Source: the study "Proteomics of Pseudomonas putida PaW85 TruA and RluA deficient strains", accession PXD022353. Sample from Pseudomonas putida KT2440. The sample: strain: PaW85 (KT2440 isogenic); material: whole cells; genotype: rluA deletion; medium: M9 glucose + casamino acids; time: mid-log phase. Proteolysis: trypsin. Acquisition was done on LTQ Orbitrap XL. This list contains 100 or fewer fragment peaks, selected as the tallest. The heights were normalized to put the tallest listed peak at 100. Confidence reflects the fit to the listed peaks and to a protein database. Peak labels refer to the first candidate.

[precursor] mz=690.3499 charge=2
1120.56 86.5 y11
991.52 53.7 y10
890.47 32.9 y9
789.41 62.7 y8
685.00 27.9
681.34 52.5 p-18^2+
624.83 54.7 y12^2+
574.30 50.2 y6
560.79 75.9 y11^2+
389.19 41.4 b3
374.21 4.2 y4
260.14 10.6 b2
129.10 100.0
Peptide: MKETTSKAEAAGR
Chance of being right: 0.99
Other possibilities: -
PTMs: none
Molecular formula: C55H98N18O21S
Precursor error: -1.6 ppm
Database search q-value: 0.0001
Organism: Pseudomonas putida
Precursor neutral mass: 1378.685 Da